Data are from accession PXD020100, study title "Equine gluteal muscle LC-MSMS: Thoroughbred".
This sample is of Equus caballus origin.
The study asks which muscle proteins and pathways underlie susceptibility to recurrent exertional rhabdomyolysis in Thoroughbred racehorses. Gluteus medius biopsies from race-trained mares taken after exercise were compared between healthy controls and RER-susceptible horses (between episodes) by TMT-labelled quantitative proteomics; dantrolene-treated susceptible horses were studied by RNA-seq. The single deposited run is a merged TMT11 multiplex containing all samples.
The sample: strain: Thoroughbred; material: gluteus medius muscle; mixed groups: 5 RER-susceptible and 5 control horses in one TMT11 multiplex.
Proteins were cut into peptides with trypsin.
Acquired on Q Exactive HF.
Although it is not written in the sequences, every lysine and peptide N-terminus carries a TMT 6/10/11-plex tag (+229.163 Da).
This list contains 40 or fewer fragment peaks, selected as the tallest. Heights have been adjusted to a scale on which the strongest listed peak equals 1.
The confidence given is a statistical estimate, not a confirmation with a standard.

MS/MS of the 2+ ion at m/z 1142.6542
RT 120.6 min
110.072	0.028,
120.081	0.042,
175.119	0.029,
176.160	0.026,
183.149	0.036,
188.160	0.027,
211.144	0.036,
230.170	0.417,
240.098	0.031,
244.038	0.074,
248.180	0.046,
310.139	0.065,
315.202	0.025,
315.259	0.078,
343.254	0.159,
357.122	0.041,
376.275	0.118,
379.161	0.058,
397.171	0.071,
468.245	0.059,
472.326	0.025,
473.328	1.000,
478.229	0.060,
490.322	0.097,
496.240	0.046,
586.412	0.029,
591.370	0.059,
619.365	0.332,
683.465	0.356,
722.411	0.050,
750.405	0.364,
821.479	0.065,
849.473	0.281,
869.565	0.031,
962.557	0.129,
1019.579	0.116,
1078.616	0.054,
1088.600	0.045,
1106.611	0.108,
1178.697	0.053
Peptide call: LFEMVLGSPPDSVPLPK
Conf.: confident, 99%
Alternative assignments: none close
PTMs: only the fixed ones
Molecular formula: C101[13C]8H176N20[15N]2O28S
Calculated monoisotopic mass: 2283.2954 Da
Explained intensity: 89%
Observed mass: 2283.294 Da
Residues whose order the peaks leave open: P9-D11, S12-V13
Explained peaks: 120.08 is imm(F) | 183.15 is int PL-CO | 211.14 is int PL | 230.17 is tag ion | 310.14 is int PPD | 315.26 is a1 | 343.25 is b1 | 376.28 is y1 | 397.17 is int SPPD | 473.33 is y2 | 490.32 is b2 | 496.24 is int PPDSV | 586.41 is y3 | 591.37 is a3 | 619.37 is b3 | 683.47 is y4 | 722.41 is a4 | 750.41 is b4 | 821.48 is a5 | 849.47 is b5 | 869.57 is y6 | 962.56 is b6 | 1019.58 is b7 | 1078.62 is a8 | 1088.60 is b8-H2O | 1106.61 is b8 | 1178.70 is y9